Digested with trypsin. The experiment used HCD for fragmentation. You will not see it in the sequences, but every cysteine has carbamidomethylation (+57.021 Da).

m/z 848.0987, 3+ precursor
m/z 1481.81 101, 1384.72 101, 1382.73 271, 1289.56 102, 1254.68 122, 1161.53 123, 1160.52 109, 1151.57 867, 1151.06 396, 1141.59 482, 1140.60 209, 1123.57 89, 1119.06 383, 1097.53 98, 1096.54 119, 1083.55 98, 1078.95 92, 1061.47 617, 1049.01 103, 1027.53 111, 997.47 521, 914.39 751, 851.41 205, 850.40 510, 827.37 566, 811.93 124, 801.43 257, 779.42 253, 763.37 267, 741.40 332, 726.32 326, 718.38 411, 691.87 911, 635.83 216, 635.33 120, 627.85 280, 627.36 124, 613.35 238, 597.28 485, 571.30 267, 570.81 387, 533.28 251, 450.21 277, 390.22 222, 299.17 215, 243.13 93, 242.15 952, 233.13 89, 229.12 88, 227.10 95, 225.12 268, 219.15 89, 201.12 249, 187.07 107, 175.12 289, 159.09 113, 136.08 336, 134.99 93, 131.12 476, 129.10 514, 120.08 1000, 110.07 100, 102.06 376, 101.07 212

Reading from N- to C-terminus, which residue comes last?
Arginine, i.e. R.

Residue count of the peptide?
Length: 21 residues.

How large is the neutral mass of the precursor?
2541.274 Da, where the mass equals 3 times (m/z − 1.00728).

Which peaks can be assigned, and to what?
| m/z | ion |
|---|---|
| 175.12 | y1 +R |
| 450.21 | y3 +QM(+15.99) |
| 597.28 | y4 +F |
| 726.32 | y5 +E |
| 827.37 | y6 +T |
| 914.39 | y7 +S |
| 1061.47 | y8 +F |
| 1160.52 | y9 +V |
| 1049.01 | y17++ |
| 1151.06 | y19++ +GF |
| 242.15 | b2 +LQ |
| 299.17 | b3 +G |
| 801.43 | b7 |
| 1027.53 | b9 +PE |
| 1140.60 | b10 +L |
| 570.81 | b10++ |
| 627.36 | b11++ +L |
| 1382.73 | b12 +E |
| 691.87 | b12++ |
| 1481.81 | b13 +V |
| 741.40 | b13++ |
| 533.28 | y4-CH4SO |
| 763.37 | y6-CH4SO |
| 997.47 | y8-CH4SO |
| 1096.54 | y9-CH4SO |
| 1119.06 | y19-CH4SO++ |
| 225.12 | b2-NH3 |
| 1123.57 | b10-NH3 |
| 201.12 | internal EV-CO |
| 227.10 | internal PE |
| 229.12 | internal EV |
| 243.13 | internal EL |
| 101.07 | imm. Q |
| 102.06 | imm. E |
| 120.08 | imm. F |
| 1151.57 | y19++ isotope |
| 1161.53 | y9 isotope |

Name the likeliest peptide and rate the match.
LQGFQARPELLEVFSTEFQM(+15.99)R
Confidence: confident

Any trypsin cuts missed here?
No, none.